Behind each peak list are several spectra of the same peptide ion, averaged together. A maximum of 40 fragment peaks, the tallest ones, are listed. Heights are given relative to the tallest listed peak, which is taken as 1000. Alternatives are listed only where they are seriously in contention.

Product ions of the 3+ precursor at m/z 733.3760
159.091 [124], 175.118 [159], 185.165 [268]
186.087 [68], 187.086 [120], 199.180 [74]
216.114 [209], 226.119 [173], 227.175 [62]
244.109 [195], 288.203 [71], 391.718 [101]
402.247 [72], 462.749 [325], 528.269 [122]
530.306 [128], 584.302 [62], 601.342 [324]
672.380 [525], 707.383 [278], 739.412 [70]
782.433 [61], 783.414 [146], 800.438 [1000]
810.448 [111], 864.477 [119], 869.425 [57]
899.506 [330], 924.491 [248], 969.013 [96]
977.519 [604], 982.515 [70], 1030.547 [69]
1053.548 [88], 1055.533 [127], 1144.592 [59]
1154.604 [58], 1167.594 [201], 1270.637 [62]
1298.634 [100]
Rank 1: GWPETRAALAN(+0.98)MVQAAQNLR 99%
PTMs: deamidation on N11
Calculated monoisotopic mass: 2197.1062 Da
Intensity explained: 51%
From protein: 5-methyltetrahydropteroyltriglutamate--homocysteine methyltransferase (metE, P25665)
Location: 732-751
Species: Escherichia coli
Annotation: 159.091 (Imm-W), 175.118 (y1), 216.114 (a2), 244.109 (b2), 288.203 (y2), 402.247 (y3), 530.306 (y4), 601.342 (y5), 672.380 (y6), 783.414 (y7-NH3), 800.438 (y7), 869.425 (b8), 899.506 (y8), 969.013 (y18-H2O++), 982.515 (b9), 1030.547 (y9), 1053.548 (b10)

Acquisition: Source species: Escherichia coli. Fragmentation used: HCD.